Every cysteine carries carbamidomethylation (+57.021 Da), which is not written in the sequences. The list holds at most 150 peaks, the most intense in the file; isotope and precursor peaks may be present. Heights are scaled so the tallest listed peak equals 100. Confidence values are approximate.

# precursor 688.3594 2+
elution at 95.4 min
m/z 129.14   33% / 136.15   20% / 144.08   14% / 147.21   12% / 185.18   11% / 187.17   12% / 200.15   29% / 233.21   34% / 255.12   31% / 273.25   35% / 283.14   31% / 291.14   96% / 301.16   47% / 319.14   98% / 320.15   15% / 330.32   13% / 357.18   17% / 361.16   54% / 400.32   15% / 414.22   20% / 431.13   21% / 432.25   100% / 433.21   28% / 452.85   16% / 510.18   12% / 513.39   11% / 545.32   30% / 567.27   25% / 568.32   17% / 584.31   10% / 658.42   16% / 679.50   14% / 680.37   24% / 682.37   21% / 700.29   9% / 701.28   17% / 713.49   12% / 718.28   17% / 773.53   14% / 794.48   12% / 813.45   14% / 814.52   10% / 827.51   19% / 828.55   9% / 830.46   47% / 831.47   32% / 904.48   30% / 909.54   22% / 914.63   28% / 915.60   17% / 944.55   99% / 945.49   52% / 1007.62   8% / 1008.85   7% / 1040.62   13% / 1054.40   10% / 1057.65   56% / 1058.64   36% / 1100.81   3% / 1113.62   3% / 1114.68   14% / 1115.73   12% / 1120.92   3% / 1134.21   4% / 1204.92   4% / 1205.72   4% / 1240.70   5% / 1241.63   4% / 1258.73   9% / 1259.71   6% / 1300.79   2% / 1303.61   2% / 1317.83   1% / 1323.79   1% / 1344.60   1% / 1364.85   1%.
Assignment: [Acetyl]-EFLNGDLIAKDV
Certainty: 50%
Fragment assignments: 144.08 a1, 233.21 y2, 291.14 a2, 301.16 b2-H2O, 319.14 b2, 361.16 y3, 414.22 b3-H2O or y4-H2O, 432.25 y4 or b3, 545.32 y5, 658.42 y6, 679.50 prec-H2O++, 700.29 b6-H2O, 701.28 b6-NH3, 718.28 b6, 773.53 y7, 813.45 b7-H2O or y8-NH3, 830.46 y8, 944.55 y9, 945.49 y9 isotope, 1040.62 y10-NH3, 1057.65 y10, 1058.64 y10 isotope, 1240.70 b11-H2O, 1258.73 b11, 1259.71 b11 isotope

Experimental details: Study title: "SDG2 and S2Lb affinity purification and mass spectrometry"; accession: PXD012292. The biological source of the sample is Arabidopsis thaliana. The sample: material: seedlings; time: 10 days old. The digest was prepared with trypsin. Acquisition was done on Orbitrap Fusion. Low-resolution MS/MS; allow 0.5 m/z on fragment masses.